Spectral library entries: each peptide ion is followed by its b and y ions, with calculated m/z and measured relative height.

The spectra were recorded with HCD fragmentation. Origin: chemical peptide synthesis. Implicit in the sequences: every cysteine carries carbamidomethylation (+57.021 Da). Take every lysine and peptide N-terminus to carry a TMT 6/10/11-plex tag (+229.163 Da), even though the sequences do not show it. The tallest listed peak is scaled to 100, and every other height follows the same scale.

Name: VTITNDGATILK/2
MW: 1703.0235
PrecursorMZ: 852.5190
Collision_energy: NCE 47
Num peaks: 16
329.239 100 b1
376.276 53 y1
430.286 87 b2
489.360 28 y2
543.370 20 b3
602.444 7 y3
644.418 9 b4
703.492 4 y4
758.461 3 b5
774.529 1 y5
831.550 4 y6
873.488 10 b6
930.509 8 b7
1001.547 5 b8
1060.620 1 y8
1102.594 2 b9

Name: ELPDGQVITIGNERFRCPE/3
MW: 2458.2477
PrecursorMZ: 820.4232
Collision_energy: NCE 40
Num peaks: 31
148.060 2 y1
245.113 23 y2
359.213 97 b1
405.144 10 y3
432.711 10 y6++
472.297 100 b2
497.232 16 y7++
561.245 8 y4
569.350 3 b3
582.764 2 y9++
639.306 3 y10++
684.377 46 b4
689.830 4 y11++
708.313 10 y5
741.398 25 b5
746.372 4 y12++
795.906 2 y13++
864.414 3 y6
869.457 60 b6
888.446 33 y15++
945.960 2 y16++
968.525 18 b7
993.457 1 y7
994.486 12 y17++
1051.028 4 y18++
1081.609 3 b8
1164.521 2 y9
1182.657 1 b9
1277.606 2 y10
1378.653 1 y11
1491.737 1 y12

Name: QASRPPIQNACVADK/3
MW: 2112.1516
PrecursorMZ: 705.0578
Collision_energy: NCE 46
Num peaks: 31
336.703 7 b4++
358.229 55 b1
376.276 100 y1
385.230 2 b5++
429.266 45 b2
433.756 2 b6++
490.298 6 b7++
491.303 24 y2
516.298 24 b3
554.327 12 b8++
562.340 40 y3
611.349 20 b9++
646.867 12 b10++
661.408 16 y4
672.399 14 b4
672.861 1 y10++
721.387 5 y11++
726.883 14 b11++
776.417 2 b12++
821.439 11 y5
869.449 2 b14++
878.472 2 y14++
892.476 6 y6
1006.519 5 y7
1107.647 5 b8
1134.578 4 y8
1221.690 4 b9
1247.661 1 y9
1292.727 1 b10
1344.714 1 y10
1441.767 2 y11